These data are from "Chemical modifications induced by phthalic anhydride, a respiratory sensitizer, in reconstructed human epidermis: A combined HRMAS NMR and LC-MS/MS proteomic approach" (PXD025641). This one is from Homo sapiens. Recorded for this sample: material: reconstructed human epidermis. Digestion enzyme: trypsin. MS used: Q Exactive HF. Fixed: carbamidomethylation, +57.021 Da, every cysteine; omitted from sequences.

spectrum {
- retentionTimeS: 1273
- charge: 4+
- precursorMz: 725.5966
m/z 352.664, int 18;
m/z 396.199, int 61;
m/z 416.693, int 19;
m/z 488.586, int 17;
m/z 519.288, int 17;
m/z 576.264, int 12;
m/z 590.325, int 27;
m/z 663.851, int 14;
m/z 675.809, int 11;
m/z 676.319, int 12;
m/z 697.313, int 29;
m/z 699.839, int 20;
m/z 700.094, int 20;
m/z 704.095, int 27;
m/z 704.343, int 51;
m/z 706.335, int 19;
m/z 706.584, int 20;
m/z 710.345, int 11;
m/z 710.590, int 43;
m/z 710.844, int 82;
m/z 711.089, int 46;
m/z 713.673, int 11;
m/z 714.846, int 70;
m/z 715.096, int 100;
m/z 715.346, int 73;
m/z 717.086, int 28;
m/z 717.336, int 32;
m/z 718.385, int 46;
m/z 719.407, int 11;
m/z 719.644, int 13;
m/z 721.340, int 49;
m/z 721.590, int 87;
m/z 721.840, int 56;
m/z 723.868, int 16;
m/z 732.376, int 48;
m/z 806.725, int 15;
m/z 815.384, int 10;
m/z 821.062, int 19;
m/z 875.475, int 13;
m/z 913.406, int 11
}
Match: HGSR[Deamidated]HQLQSADSSRHSGTGHGQASSAVR
Confidence in the match: 35%
Fragment annotation:
ion	m/z
b6++	352.664
y5	519.288
b5	576.264
y6	590.325
y7	718.385
prec-NH3++++	721.340
prec-NH3++++ 13C	721.590
prec-NH3++++ 13C2	721.840
y24+++	821.062